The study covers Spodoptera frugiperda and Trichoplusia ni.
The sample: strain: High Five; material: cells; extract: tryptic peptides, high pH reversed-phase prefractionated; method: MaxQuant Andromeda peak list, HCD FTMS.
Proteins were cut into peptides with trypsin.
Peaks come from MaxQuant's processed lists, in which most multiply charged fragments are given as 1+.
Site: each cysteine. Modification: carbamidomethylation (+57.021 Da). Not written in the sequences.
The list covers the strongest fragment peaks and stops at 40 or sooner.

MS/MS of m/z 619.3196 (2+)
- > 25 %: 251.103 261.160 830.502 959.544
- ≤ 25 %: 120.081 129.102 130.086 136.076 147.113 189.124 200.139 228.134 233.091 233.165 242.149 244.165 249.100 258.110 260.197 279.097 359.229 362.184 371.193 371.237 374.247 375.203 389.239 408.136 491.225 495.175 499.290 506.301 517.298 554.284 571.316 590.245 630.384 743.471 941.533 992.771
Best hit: DYESLLQEIK (very strong)
Chemical formula: C55H88N12O20; Monoisotopic mass: 1236.6238 Da; Intensity explained: 74%; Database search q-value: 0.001; Protein: DnaJ homolog subfamily C member 10 (LOC113497229, A0A7E5VWJ3); Protein positions: 1326-1335; Species: Trichoplusia ni; Observed mass: 1236.625 Da
Annotation: y1 = 147.113, y2 = 260.197, y3 = 389.239, y4 = 517.298, y5 = 630.384, y6 = 743.471, y7 = 830.502, y8 = 959.544, b2 = 279.097, b3 = 408.136, b4 = 495.175, y1-H2O = 129.102, y1-NH3 = 130.086, y4-H2O = 499.290, y8-H2O = 941.533, b5-H2O = 590.245, a2 = 251.103, internal LQ = 242.149, internal QE = 258.110, internal LQE = 371.193, imm. Y = 136.076